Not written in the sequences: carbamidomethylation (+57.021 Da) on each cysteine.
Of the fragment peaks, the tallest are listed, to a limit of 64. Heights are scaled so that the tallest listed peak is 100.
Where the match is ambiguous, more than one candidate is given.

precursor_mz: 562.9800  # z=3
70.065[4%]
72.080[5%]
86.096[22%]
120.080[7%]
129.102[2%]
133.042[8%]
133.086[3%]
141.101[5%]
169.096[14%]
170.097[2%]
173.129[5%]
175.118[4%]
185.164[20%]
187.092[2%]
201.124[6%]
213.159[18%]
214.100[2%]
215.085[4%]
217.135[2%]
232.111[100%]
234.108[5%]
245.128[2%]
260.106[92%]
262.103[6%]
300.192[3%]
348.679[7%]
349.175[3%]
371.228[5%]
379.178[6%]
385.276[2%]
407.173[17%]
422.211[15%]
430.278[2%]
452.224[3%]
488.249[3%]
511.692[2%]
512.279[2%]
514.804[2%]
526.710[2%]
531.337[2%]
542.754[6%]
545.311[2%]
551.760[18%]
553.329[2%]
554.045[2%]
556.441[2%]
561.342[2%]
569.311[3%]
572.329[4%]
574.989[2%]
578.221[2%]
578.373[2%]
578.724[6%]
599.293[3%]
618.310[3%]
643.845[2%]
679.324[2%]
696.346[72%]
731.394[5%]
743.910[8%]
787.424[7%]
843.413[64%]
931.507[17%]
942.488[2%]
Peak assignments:
y1: 175.118
y4: 430.278
y5: 545.311
y7: 787.424
y9++: 514.804
y11++: 643.845
y13++: 743.910
b2: 201.124
b5-H2O: 512.279
a2: 173.129
imm(V): 72.080
imm(L/I): 86.096
Candidate peptides:
1. LSSIEELKEIDVGVR (fairly confident)
Chemical formula: C73H127N19O26
Calculated mass: 1685.9200 Da
Precursor error: -1.1 ppm
Intensity explained: 10%
Bond coverage: 7 of 14
From protein: Pyruvate dehydrogenase E1 component subunit alpha (PDHA2, A0A5F5PZG6)
Species: Equus caballus
Measured neutral mass: 1685.918 Da
Order not fixed by the main ion series: L1-S2, S3-I4, L7-K8, E9-I10, V12-V14

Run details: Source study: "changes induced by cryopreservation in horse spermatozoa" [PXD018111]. The biological source of the sample is Equus caballus. Proteins were cut into peptides with trypsin. The method of fragmentation was CID.